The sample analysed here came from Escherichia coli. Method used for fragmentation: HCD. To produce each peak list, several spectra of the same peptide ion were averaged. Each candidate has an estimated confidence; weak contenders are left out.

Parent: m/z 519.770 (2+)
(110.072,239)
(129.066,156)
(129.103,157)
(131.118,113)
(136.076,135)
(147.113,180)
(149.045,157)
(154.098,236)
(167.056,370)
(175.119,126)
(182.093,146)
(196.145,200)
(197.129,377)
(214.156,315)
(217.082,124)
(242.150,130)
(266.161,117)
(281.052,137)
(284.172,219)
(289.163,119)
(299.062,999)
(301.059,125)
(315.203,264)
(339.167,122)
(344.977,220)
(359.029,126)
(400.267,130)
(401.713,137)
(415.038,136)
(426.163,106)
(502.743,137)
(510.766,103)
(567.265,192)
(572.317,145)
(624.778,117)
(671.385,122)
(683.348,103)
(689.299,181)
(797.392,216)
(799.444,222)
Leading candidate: QINADNVHK
Confidence: very strong, 99%
Alternative assignments: none close
Mods: none
Chemical formula: C43H71N15O15
Matched intensity: 25%
Bonds covered: 4 of 8
Fragment matches: 110.072 [imm. H], 129.103 [y1-H2O], 147.113 [y1], 214.156 [a2], 242.150 [b2], 266.161 [y2-H2O], 284.172 [y2], 339.167 [b3-NH3], 510.766 [p-H2O++], 683.348 [y6], 797.392 [y7]